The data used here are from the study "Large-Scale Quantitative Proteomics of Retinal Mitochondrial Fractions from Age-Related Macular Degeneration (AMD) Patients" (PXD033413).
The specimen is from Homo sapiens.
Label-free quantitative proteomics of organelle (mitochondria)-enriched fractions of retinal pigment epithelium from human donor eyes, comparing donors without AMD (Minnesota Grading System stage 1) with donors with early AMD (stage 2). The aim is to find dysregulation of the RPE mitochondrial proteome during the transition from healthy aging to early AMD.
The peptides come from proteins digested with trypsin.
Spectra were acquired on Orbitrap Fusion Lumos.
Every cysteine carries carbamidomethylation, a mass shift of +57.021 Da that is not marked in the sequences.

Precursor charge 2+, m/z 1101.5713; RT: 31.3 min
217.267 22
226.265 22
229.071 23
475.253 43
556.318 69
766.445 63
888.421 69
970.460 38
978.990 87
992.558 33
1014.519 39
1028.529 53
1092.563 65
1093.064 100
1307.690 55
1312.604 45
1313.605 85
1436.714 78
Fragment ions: 475.253 = y4; 556.318 = b5; 766.445 = b7; 970.460 = b17-NH3(2+); 978.990 = b17(2+); 992.558 = b9; 1014.519 = y18-H2O(2+); 1028.529 = b18(2+); 1092.563 = parent-H2O(2+); 1093.064 = parent-NH3(2+); 1307.690 = b12; 1436.714 = b13
Call: RSPSKPLPEVTDEYKNDVK
P(correct): 90%
Modifications: none | Molecular formula: C96H156N26O33 | Theoretical neutral mass: 2201.1328 Da | Matched intensity: 73% | Bond coverage: 8 of 18 | Source protein: Lupus La protein (SSB, P05455) | Residues: 91-109 | Measured neutral mass: 2201.128 Da | Stretches of unproven order: R1-K5, P6-L7, P8-E9, V10-D12, Y14-K15, N16-D17